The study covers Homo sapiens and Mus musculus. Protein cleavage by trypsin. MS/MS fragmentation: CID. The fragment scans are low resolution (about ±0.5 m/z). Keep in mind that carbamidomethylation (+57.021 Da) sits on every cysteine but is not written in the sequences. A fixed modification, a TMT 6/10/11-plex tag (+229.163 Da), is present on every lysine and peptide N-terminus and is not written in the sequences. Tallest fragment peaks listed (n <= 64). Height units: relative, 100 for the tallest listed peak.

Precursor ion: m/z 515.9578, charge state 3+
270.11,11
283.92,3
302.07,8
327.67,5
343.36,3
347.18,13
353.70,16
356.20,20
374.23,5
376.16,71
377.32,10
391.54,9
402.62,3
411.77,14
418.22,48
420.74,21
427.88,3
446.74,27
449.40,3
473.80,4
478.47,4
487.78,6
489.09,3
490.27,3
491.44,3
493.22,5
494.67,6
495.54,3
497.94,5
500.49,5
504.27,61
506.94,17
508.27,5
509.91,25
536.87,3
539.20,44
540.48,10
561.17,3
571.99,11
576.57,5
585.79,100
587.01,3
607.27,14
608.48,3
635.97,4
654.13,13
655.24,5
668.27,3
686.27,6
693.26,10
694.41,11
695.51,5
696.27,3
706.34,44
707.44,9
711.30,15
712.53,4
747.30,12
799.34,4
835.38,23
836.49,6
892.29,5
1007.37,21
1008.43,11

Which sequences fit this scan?
LTYVEGDYK [99%]

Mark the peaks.
270.11: y2 2+ | 327.67: y3 2+ | 347.18: y4-H2O 2+ | 353.70: b4 2+ | 356.20: y4 2+ | 376.16: y1 | 377.32: y1 M+1 | 411.77: y5-H2O 2+ | 418.22: b5 2+ | 420.74: y5 2+ | 446.74: b6 2+ | 504.27: b7 2+ | 509.91: p-H2O 3+ | 539.20: y2 | 585.79: b8 2+ | 607.27: b3 | 654.13: y3 | 655.24: y3 M+1 | 693.26: y4-H2O | 706.34: b4 | 707.44: b4 M+1 | 711.30: y4 | 835.38: b5 | 836.49: b5 M+1 | 1007.37: b7 | 1008.43: b7 M+1